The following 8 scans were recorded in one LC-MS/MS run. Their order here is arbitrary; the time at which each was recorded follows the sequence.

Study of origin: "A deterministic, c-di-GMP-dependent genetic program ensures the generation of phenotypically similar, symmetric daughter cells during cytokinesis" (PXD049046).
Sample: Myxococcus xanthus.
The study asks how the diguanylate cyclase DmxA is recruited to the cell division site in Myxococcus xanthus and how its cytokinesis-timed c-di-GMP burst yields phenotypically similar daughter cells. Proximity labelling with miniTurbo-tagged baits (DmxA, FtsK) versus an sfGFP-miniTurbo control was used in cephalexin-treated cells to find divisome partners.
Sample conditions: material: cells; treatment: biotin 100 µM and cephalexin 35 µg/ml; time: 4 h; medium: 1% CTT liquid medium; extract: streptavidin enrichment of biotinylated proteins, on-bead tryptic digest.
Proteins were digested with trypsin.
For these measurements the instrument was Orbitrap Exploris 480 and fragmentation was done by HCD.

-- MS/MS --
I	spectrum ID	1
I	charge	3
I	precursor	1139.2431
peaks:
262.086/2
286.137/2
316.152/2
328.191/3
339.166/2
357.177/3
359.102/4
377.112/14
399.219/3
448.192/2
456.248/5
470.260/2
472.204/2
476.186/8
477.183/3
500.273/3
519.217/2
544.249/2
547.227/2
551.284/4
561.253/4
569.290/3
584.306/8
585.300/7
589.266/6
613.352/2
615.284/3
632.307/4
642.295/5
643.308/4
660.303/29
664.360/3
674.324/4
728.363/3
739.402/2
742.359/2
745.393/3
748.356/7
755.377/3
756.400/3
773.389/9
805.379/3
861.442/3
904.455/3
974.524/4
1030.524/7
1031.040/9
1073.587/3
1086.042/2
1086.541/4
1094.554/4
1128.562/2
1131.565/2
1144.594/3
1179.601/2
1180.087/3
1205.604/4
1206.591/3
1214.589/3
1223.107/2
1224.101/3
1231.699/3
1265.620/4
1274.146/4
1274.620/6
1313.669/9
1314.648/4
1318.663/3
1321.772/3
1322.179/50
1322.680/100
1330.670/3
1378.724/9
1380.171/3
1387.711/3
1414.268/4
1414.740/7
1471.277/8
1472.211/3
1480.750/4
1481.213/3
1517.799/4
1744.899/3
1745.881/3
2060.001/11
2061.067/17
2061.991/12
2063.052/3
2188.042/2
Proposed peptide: C(+57.02)TDVLAIPTSAVQPSMNLAQSSAVLLYLC(+57.02)HR
Confidence: very high, 99%
Close rivals: none close
Peak labels: b2 (262.086); internal TDV (316.152); internal PTSA (357.177); b3-18 (359.102); b3 (377.112); internal PTSAV (456.248); y3 (472.204); b4 (476.186); internal PTSAVQ (584.306); y4 (585.300); b5 (589.266); a6 (632.307); b6-18 (642.295); b6 (660.303); a7 (745.393); y5 (748.356); b7-18 (755.377); b7 (773.389); y6 (861.442); y7 (974.524); y18^2+ (1030.524); y8 (1073.587); y19-17^2+ (1086.042); y19-17^2+ 13C (1086.541); y19^2+ (1094.554); y21^2+ (1179.601); y22-17^2+ (1214.589); y22^2+ (1223.107); y24-17^2+ (1313.669); y24^2+ (1322.179); y24^2+ 13C (1322.680); y25^2+ (1378.724); y13 (1517.799); y15 (1744.899); y18 (2060.001)
RT: 39.7 min

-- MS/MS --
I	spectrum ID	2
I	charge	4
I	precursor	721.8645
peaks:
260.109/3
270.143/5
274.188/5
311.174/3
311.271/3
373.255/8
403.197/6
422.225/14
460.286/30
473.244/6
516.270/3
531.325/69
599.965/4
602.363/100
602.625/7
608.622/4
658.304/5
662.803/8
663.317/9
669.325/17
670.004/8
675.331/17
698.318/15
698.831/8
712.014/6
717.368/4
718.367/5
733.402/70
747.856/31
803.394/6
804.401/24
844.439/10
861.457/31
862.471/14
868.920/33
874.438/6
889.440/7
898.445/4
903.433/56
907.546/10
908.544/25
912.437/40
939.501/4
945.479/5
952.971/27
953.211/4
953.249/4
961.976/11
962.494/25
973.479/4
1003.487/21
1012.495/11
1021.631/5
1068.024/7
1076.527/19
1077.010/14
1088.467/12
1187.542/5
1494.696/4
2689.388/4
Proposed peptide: VEDGKEESVDVHAVLESVTQMAASVVR
Confidence: very high, 99%
Close rivals: none close
Peak labels: internal QM (260.109); y2 (274.188); y3 (373.255); y8-18^2+ (422.225); y4 (460.286); y9-17^2+ (473.244); y5 (531.325); y6 (602.363); b17^3+ (608.622); b6 (658.304); b12^2+ (662.803); b19^3+ (675.331); b13^2+ (698.318); prec-18^4+ (717.368); y7 (733.402); b14^2+ (747.856); b15^2+ (804.401); y8-17 (844.439); y8 (861.457); b16^2+ (868.920); b17-18^2+ (903.433); b17^2+ (912.437); y9-17 (945.479); b18-18^2+ (952.971); b18^2+ (961.976); y9 (962.494); b19-18^2+ (1003.487); b19^2+ (1012.495); b20-17^2+ (1068.024); b20^2+ (1076.527); b10 (1088.467); b11 (1187.542); b14 (1494.696)
RT: 42.8 min

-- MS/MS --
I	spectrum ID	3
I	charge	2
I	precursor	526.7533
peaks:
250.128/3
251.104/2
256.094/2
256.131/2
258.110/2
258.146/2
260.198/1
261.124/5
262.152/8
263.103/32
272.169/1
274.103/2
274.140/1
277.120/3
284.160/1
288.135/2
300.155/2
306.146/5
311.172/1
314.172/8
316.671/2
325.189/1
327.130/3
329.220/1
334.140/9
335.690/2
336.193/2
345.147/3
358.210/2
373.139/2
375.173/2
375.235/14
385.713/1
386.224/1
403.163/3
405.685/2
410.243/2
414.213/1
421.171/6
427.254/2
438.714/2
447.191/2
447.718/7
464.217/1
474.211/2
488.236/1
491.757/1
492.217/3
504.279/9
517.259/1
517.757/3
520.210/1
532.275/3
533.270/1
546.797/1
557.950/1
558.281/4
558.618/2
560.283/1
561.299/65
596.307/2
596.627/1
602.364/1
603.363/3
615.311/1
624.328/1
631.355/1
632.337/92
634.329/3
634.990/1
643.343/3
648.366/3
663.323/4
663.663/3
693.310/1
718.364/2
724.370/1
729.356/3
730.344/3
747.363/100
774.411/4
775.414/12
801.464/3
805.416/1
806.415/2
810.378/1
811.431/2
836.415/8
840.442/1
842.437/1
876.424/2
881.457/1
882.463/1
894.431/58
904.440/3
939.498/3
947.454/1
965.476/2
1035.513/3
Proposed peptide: SAFDAGELSR
Confidence: very high, 99%
Close rivals: none close
Peak labels: internal AGE (258.110); y2 (262.152); internal FD (263.103); b3-18 (288.135); internal GEL (300.155); b3 (306.146); y6^2+ (316.671); internal AFD (334.140); y3-17 (358.210); y3 (375.235); b4-18 (403.163); b4 (421.171); y8-18^2+ (438.714); y8^2+ (447.718); a5 (464.217); b5 (492.217); y4 (504.279); prec-18^2+ (517.757); y5 (561.299); y6-17 (615.311); y6 (632.337); y7-18 (729.356); y7-17 (730.344); y7 (747.363); y8-18 (876.424); y8 (894.431); y9-18 (947.454); y9 (965.476)
RT: 15.7 min

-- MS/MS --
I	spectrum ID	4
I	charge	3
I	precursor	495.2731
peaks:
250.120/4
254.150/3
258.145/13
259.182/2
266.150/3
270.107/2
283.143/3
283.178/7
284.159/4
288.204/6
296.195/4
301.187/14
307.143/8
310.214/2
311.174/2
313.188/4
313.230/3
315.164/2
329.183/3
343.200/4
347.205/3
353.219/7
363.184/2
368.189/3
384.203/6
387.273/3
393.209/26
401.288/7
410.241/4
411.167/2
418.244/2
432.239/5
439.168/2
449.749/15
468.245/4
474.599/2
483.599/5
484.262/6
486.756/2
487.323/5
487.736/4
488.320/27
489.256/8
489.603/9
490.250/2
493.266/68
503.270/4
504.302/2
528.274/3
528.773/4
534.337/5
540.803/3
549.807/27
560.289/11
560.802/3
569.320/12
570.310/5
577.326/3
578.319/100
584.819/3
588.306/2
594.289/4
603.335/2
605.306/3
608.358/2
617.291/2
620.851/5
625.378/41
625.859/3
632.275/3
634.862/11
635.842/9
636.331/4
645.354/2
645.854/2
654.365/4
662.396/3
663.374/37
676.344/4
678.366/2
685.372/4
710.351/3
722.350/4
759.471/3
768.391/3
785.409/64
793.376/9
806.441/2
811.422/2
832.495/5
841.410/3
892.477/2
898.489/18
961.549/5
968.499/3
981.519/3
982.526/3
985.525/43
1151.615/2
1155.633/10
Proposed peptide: GTGLGLSIC(+57.02)HSLIR
Confidence: very high, 99%
Close rivals: none close
Peak labels: internal GLS (258.145); y2 (288.204); a4 (301.187); b4-18 (311.174); y5^2+ (313.188); b4 (329.183); b5-18 (368.189); y6-18^2+ (384.203); y6^2+ (393.209); y3 (401.288); y7^2+ (449.749); y8-18^2+ (484.262); y4 (488.320); prec-17^3+ (489.603); y8^2+ (493.266); y9-18^2+ (540.803); y9^2+ (549.807); y10-18^2+ (569.320); y10^2+ (578.319); y5-17 (608.358); y5 (625.378); y11-18^2+ (625.859); y11^2+ (634.862); y12-18^2+ (654.365); y12^2+ (663.374); y6-17 (768.391); y6 (785.409); y7 (898.489); y8-17 (968.499); y8 (985.525); y10 (1155.633)
RT: 25.7 min

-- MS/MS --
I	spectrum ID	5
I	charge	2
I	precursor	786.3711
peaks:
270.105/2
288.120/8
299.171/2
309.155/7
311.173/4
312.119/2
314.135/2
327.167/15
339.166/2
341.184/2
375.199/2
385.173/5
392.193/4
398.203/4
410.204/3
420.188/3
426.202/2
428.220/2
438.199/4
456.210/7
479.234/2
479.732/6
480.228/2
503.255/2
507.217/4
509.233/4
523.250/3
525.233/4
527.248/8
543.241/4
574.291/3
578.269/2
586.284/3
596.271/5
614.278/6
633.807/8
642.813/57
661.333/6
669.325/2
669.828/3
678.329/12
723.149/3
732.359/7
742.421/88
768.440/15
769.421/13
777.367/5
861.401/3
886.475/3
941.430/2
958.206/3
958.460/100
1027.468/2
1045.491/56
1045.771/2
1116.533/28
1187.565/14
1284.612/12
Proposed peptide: TDAPAASPEASAQAER
Confidence: very high, 99%
Close rivals: none close
Peak labels: b3-18 (270.105); b3 (288.120); internal APAA (311.173); internal SPE (314.135); internal PAAS (327.167); y3 (375.199); b4 (385.173); b5-18 (438.199); b5 (456.210); y9^2+ (479.732); y4 (503.255); b6-18 (509.233); y10^2+ (523.250); b6 (527.248); y5 (574.291); a7 (586.284); b7-18 (596.271); b7 (614.278); y13-18^2+ (633.807); y13^2+ (642.813); y6 (661.333); y14-18^2+ (669.325); y14-17^2+ (669.828); y14^2+ (678.329); y7 (732.359); prec-18^2+ (777.367); y8 (861.401); y9-17 (941.430); y9 (958.460); y10-18 (1027.468); y10 (1045.491); y11 (1116.533); y12 (1187.565); y13 (1284.612)
RT: 10.0 min

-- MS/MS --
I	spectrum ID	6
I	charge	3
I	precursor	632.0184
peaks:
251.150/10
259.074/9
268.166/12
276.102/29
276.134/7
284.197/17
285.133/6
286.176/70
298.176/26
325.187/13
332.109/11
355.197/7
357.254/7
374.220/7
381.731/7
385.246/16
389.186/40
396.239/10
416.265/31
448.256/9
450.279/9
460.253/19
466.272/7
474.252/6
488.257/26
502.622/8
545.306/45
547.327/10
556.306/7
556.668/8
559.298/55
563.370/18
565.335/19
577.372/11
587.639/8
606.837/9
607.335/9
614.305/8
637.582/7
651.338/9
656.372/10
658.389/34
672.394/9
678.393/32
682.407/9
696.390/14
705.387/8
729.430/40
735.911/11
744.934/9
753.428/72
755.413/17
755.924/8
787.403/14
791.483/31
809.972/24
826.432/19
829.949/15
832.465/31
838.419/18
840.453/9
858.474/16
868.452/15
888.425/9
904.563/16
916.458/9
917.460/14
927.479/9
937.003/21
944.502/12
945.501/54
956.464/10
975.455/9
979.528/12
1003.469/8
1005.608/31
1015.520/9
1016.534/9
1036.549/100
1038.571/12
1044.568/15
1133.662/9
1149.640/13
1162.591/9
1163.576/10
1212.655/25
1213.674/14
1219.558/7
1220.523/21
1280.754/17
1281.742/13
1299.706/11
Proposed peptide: M(+15.99)QLPQFQTLIDIFKR
Confidence: high, 90%
Close rivals: none close
Peak labels: b2-17 (259.074); b2 (276.102); b3-64 (325.187); b3 (389.186); y6^2+ (396.239); y3 (450.279); y12^3+ (502.622); y4 (563.370); b5 (614.305); y5 (678.393); y11-17^2+ (696.390); y12^2+ (753.428); y6 (791.483); y13^2+ (809.972); y7 (904.563); y8 (1005.608); y9 (1133.662); y10 (1280.754)
Apparently also in the isolation window: TLAVPLSPAVSEALEAVAR, 3+, precursor 632.03. Ions: b3 (286.176); b4 (385.246); y4 (416.265); y5 (545.306); y6 (658.389); y7 (729.430); y8 (858.474); y9 (945.501); y10 (1044.568); y12 (1212.655)
RT: 39.9 min

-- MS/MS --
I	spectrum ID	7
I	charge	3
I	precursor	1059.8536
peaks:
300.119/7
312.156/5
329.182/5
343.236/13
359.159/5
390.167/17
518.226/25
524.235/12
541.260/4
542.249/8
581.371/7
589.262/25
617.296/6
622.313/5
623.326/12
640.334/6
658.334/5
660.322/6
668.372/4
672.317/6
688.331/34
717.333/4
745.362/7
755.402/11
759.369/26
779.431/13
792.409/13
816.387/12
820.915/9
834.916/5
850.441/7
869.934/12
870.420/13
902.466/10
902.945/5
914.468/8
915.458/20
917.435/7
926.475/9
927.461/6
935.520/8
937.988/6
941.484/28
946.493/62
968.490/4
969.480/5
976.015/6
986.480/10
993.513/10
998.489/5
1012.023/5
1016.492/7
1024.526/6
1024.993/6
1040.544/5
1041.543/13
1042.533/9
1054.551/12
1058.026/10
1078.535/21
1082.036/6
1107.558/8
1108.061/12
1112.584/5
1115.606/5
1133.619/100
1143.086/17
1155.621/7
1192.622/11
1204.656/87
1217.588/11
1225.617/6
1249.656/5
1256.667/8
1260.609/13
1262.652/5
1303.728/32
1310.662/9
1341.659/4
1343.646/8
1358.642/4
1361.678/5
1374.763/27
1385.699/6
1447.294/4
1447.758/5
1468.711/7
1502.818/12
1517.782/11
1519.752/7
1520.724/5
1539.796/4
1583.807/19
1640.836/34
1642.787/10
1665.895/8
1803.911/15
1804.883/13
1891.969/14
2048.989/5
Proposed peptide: QLSETVSGDVINMYGPTETTIWSSTHPVK
Confidence: very high, 99%
Close rivals: none close
Peak labels: b3-17 (312.156); b3 (329.182); y3 (343.236); internal VSGD (359.159); b5-18 (541.260); b5-17 (542.249); b6-18 (640.334); b6 (658.334); y6 (668.372); b7 (745.362); y7 (755.402); y14^2+ (792.409); y15^2+ (820.915); y16^2+ (902.466); b9 (917.435); y8 (941.484); b10-18 (998.489); b10 (1016.492); y18^2+ (1024.993); y9 (1054.551); y10 (1155.621); b12-18 (1225.617); y11 (1256.667); y23^2+ (1260.609); y12 (1385.699); y27^2+ (1468.711); y14 (1583.807); y15 (1640.836); y16 (1803.911); y18 (2048.989)
Apparently also in the isolation window: NIPEYQAVAPTGVGVFDTLK, 2+, precursor 1060.06. Ions: b5 (617.296); y7 (779.431); b7 (816.387); b8 (915.458); y9 (935.520); y11 (1133.619); y12 (1204.656); y13 (1303.728); y14 (1374.763); y15 (1502.818); y16 (1665.895)
RT: 31.2 min

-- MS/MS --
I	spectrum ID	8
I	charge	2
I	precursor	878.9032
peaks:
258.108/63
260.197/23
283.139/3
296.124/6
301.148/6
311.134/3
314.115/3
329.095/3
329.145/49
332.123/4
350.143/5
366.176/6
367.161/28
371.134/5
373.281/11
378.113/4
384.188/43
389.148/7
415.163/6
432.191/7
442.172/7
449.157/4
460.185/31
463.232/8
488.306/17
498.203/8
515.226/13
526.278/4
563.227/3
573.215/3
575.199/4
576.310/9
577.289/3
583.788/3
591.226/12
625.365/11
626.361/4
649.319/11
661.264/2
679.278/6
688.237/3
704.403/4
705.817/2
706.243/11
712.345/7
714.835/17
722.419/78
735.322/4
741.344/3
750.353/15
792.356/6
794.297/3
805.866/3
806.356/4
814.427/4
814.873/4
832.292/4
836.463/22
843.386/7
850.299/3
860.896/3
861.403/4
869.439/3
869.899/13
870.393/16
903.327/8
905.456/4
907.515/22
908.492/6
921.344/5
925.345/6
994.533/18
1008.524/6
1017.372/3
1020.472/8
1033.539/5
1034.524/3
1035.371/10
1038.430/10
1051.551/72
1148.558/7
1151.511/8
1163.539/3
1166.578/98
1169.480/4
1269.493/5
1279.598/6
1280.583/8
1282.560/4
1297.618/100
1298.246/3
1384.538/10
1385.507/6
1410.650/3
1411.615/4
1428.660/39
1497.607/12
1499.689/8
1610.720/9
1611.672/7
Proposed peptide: AGEAMMDGSANPHDILK
Confidence: very high, 99%
Close rivals: none close
Peak labels: b3 (258.108); y2 (260.197); internal ANP (283.139); a4 (301.148); b4-18 (311.134); b4 (329.145); internal PHD (350.143); internal HDI (366.176); y3 (373.281); internal MMD (378.113); internal GEAM (389.148); a5 (432.191); b5-18 (442.172); b5 (460.185); internal PHDI (463.232); y4 (488.306); y10^2+ (526.278); a6 (563.227); b6-18 (573.215); internal PHDIL (576.310); y11^2+ (583.788); b6 (591.226); y5 (625.365); y12^2+ (649.319); b7-18 (688.237); y6-18 (704.403); y13-18^2+ (705.817); b7 (706.243); y13^2+ (714.835); y6 (722.419); y14-18^2+ (741.344); y14^2+ (750.353); y15-17^2+ (806.356); y15^2+ (814.873); b9-18 (832.292); y7 (836.463); y16^2+ (843.386); b9 (850.299); prec-18^2+ (869.899); prec-17^2+ (870.393); b10-18 (903.327); b10 (921.344); y9 (994.533); b11-18 (1017.372); y10-18 (1033.539); y10-17 (1034.524); b11 (1035.371); y10 (1051.551); y11-18 (1148.558); y11 (1166.578); b13 (1269.493); y12-18 (1279.598); y12-17 (1280.583); y12 (1297.618); b14 (1384.538); y13-18 (1410.650); y13-17 (1411.615); y13 (1428.660); b15 (1497.607); y14 (1499.689)
RT: 18.8 min